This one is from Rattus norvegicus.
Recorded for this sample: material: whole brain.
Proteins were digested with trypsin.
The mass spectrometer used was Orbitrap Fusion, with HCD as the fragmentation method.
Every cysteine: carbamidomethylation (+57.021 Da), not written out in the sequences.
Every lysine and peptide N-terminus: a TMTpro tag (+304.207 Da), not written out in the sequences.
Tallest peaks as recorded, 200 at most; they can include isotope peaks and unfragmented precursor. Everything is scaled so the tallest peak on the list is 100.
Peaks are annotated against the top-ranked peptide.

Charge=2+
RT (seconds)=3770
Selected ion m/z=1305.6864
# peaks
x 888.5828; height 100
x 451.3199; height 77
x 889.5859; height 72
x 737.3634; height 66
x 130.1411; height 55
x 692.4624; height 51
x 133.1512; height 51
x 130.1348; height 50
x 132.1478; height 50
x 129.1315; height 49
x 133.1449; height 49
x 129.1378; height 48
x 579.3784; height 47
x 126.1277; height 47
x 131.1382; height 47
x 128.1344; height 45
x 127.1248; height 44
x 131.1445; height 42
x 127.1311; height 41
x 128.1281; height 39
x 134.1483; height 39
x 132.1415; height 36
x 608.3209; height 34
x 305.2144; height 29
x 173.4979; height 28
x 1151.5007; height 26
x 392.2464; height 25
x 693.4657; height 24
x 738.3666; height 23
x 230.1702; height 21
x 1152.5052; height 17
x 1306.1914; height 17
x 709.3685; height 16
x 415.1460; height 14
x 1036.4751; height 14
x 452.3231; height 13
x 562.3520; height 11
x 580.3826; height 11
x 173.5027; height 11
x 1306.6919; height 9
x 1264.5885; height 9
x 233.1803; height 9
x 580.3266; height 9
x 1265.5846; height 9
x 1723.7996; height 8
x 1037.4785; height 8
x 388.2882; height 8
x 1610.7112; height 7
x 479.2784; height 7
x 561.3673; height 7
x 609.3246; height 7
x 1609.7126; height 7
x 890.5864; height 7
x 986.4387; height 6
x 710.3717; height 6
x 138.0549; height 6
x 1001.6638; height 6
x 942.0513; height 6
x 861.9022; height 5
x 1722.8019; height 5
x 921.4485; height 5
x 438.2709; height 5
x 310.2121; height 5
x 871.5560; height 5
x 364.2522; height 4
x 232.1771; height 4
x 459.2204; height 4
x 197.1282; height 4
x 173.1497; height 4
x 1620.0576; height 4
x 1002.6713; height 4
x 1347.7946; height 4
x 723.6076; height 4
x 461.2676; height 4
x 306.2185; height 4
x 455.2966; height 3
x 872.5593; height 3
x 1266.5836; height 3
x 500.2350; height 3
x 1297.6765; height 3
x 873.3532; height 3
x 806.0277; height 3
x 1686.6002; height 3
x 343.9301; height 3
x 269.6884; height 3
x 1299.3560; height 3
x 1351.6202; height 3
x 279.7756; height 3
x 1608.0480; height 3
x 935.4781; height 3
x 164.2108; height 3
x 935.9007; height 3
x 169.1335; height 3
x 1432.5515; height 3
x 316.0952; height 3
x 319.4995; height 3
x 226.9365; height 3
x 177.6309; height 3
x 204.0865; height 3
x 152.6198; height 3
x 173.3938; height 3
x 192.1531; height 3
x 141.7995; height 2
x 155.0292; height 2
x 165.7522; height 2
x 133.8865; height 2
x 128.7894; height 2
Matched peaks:
y1: 451.32
y2: 579.38
y3: 692.46
y5: 888.58
y6: 1001.66
b1: 392.25
b2: 479.28
b3: 608.32
b4: 737.36
b6: 921.45
b7: 1036.48
b8: 1151.50
b9: 1264.59
b10: 1351.62
b13: 1609.71
b14: 1722.80
y2-H2O: 561.37
y2-NH3: 562.35
y5-NH3: 871.56
b2-H2O: 461.27
a1: 364.25
a3: 580.33
a4: 709.37
int PV-CO: 169.13
int PV: 197.13
int IPV: 310.21
int PSDD: 415.15
int PVLQ: 438.27
intact tag: 305.21
reporter ion: 126.13
reporter ion: 127.12
reporter ion: 127.13
reporter ion: 128.13
reporter ion: 128.13
reporter ion: 129.13
reporter ion: 129.14
reporter ion: 130.13
reporter ion: 130.14
reporter ion: 131.14
reporter ion: 131.14
reporter ion: 132.14
reporter ion: 132.15
reporter ion: 133.14
reporter ion: 133.15
reporter ion: 134.15
intact tag iso1: 306.22
y1 iso1: 452.32
y2 iso1: 580.38
b3 iso1: 609.32
y3 iso1: 693.47
a4 iso1: 710.37
b4 iso1: 738.37
y5-NH3 iso1: 872.56
y5 iso1: 889.59
y5 iso2: 890.59
y6 iso1: 1002.67
b7 iso1: 1037.48
b8 iso1: 1152.51
b9 iso1: 1265.58
b9 iso2: 1266.58
b13 iso1: 1610.71
b14 iso1: 1723.80
Assignment: SSEEPSDDISSGNIPVLQK
Probability correct: 99%
PTMs: only the fixed ones
Chemical formula: C99[13C]14H186N24[15N]4O41
Calculated mass: 2609.3681 Da
Precursor error: -3.8 ppm
Intensity explained: 87%
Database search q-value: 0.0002
From protein: E3 ubiquitin-protein ligase MIB1 (Mib1, D3ZUV2)
Protein's organism: Rattus norvegicus
Observed mass: 2609.358 Da
Stretches of unproven order: P5-S6, S11-N13, P15-V16